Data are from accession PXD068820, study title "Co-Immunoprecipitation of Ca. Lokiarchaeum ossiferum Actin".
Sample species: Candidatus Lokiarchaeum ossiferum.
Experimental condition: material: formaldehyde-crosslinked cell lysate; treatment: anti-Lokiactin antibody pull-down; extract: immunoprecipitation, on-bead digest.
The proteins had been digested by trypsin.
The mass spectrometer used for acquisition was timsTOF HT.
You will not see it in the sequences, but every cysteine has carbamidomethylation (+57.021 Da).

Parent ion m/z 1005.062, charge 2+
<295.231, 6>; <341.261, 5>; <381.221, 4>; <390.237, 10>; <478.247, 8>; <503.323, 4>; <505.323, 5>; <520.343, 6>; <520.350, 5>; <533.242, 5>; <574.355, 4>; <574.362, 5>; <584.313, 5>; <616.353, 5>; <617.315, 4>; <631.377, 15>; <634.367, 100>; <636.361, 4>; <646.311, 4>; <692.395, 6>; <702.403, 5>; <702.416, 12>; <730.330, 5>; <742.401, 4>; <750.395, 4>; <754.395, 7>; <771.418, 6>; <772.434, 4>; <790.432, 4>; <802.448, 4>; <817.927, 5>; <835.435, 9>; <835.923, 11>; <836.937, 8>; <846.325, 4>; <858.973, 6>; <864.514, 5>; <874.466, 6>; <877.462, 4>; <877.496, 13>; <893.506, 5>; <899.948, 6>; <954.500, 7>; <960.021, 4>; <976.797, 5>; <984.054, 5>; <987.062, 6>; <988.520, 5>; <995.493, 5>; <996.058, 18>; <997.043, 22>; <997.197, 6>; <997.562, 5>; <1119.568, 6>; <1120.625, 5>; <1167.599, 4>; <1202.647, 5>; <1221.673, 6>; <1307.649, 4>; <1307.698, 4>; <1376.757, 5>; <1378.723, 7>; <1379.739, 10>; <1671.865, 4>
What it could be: {"LLIYKASTLESGVPSRFK": "90%"}
Mods: none; Chemical formula: C93H153N23O26; Monoisotopic mass: 2008.1357 Da; Intensity explained: 38%; Bond coverage: 6 of 17; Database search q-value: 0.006; Residues whose order the peaks leave open: S7-E10, S11-V13, P14-K18
Peak labels: 634.367 (y5); 996.058 (p-H2O^2); 877.496 (y8); 390.237 (LIY internal); 835.435 (y15^2); 1378.723 (y13); 771.418 (b15-H2O^2); 988.520 (y9-H2O); 616.353 (y5-H2O); 1202.647 (b11-NH3); 503.323 (b4); 1307.698 (y12); 772.434 (y7-H2O)